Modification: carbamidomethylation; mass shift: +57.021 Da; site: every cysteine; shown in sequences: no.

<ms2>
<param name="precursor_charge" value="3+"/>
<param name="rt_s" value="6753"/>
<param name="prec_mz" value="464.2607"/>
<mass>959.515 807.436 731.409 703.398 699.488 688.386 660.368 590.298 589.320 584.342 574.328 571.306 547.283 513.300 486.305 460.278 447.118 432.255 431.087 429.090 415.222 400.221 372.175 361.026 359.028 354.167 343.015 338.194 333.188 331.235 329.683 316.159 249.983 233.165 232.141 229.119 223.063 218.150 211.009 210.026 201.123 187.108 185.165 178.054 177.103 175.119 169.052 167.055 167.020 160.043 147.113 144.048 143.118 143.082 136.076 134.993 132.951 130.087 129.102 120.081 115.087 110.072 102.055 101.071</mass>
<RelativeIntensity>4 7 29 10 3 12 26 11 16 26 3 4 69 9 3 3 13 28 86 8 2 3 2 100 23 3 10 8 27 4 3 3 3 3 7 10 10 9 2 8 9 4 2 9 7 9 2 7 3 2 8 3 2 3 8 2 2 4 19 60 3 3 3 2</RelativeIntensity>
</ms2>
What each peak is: 175.119 y_1, 232.141 y_2, 333.188 y_3, 432.255 y_4, 547.283 y_5, 660.368 y_6, 807.436 y_7, 400.221 b_4, 513.300 b_5, 584.342 b_6, 731.409 b_7, 959.515 b_9, 316.159 y_3-17, 120.081 imm. F
Interpretation: KVGDLAFLDVTGR 99%
Chemical formula: C62H103N17O19; Matched intensity: 39%; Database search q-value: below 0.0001; Protein match: cAMP-activated global transcriptional regulator Vfr (vfr, P55222); Position in protein: 135-147; Protein's organism: Pseudomonas aeruginosa

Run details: The biological source of the sample is Pseudomonas aeruginosa PAO1. The sample: strain: PAO1; material: cell lysate; medium: iron-starvation medium. Proteins were cut into peptides with trypsin. What were the spectra measured on? Q Exactive.